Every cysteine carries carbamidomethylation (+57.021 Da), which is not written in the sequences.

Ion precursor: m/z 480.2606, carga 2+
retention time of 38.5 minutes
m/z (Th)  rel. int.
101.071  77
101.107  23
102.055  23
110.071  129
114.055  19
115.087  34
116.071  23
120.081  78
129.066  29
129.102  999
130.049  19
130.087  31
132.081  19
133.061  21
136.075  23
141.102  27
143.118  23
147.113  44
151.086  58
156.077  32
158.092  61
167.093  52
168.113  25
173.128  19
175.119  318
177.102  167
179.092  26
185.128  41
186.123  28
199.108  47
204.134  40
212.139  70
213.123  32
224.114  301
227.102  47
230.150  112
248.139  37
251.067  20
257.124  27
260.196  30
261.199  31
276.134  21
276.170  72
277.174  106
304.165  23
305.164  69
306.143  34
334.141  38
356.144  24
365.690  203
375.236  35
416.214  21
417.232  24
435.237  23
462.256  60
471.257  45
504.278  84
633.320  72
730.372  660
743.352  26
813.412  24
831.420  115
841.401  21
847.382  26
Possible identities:
- KTPEEVTR	high, 99%
Modified residues: none
Monoisotopic mass: 958.5084 Da
Mass error: -1.8 ppm
Bond coverage: 7 of 7
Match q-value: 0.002
Precursor neutral mass: 958.507 Da
Residues whose order the peaks leave open: none
Ions assigned: 175.12 is y(1), 276.17 is y(2), 375.24 is y(3), 504.28 is y(4), 633.32 is y(5), 730.37 is y(6), 365.69 is y(6)²⁺, 831.42 is y(7), 416.21 is y(7)²⁺, 230.15 is b(2), 158.09 is y(1)-NH3, 813.41 is y(7)-H2O, 212.14 is b(2)-H2O, 213.12 is b(2)-NH3, 101.11 is a(1), 471.26 is parent-H2O²⁺, 356.14 is PEE internal, 102.06 is Imm-E

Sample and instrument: The sample under study is from Homo sapiens. The sample: material: skin stratum corneum (tape strip); clinical group: normal skin. Digestion enzyme: trypsin. The measurements used Q Exactive as the mass spectrometer and HCD for fragmentation.